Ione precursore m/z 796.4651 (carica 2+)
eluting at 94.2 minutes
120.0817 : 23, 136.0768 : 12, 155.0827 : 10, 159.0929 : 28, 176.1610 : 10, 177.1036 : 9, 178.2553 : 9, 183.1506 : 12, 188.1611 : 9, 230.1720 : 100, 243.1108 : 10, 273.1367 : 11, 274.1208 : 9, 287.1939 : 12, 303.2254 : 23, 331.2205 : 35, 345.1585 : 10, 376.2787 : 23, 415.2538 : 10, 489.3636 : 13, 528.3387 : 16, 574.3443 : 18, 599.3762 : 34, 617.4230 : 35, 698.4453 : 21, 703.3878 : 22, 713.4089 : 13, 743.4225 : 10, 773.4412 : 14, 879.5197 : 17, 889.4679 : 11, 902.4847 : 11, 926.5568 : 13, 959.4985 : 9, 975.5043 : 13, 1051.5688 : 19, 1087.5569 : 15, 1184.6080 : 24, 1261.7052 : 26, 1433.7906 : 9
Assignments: y1 (376.28) | y2 (489.36) | y4 (617.42) | y6 (879.52) | y8 (1051.57) | y10 (1261.71) | b1 (331.22) | b5 (713.41) | b7 (975.50) | a1 (303.23) | F immonium (120.08) | intact tag (230.17)
Sequence: [+229.1629]-TPIGDFN[+0.9840]GALK[+229.1629], near certain
PTMs: a TMT 6/10/11-plex tag on the N-terminus, deamidation on N7 and a TMT 6/10/11-plex tag on K11
Elemental formula: C67[13C]8H120N14[15N]2O21
Calculated monoisotopic mass: 1590.9023 Da
Mass error: +8.4 ppm
Explained intensity: 47%
Bonds covered: 6 of 10
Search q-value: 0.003
Protein: Acetyl-CoA acetyltransferase (Dhaf_3545, B8FQA2)
Protein's organism: Desulfitobacterium hafniense
Observed mass: 1590.916 Da

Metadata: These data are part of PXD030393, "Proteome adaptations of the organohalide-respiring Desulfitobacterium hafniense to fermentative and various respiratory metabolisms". The biological source of the sample is Desulfitobacterium hafniense DCB-2. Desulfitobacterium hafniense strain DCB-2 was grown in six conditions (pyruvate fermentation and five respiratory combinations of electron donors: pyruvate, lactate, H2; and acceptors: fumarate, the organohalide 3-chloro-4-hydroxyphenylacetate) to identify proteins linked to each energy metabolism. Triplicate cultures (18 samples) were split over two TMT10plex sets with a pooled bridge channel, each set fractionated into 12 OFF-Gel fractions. The sample: strain: DCB-2; material: cells; extract: OFF-Gel peptide fraction; fraction: 01. The enzyme used for digestion was trypsin. Fragmentation: HCD; instrument: Orbitrap Fusion Lumos.